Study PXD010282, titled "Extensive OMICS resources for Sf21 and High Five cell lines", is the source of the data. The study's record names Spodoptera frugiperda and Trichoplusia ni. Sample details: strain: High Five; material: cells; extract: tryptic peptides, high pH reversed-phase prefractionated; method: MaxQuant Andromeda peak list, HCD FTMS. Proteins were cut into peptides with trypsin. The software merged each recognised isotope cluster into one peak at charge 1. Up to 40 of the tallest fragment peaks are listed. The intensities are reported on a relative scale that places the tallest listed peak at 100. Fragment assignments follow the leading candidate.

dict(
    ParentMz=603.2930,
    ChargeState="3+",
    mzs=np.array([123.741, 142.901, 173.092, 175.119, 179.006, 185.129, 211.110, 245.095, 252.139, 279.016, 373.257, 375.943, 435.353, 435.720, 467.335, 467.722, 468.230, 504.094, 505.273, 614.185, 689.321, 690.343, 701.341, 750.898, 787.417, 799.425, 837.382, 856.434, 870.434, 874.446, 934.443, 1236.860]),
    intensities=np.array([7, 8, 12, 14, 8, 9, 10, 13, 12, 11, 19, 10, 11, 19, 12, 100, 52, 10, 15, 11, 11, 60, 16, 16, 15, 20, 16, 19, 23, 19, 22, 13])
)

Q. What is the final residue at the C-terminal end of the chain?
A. Arginine, R.

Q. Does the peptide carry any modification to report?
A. Yes, the peptide bears oxidation on M11.

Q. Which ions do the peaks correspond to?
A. 175.119 y_1 +R; 373.257 y_3 +VV; 690.343 y_6 +SDD; 837.382 y_7 +M[+15.9949]; 934.443 y_8 +P; 467.722 y_8^2; 701.341 y_13^2; 173.092 b_2 +AT; 787.417 b_8; 874.446 b_9 +S; 870.434 y_8-64; 435.720 y_8-64^2; 252.139 b_3-18; 856.434 b_9-18; 245.095 int. PM[+15.9949]

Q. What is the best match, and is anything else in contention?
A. ATPHPPSVSPM[+15.9949]SDDVVR
Match confidence: 99%
Close rivals: none

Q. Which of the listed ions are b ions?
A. b2, b8 and b9.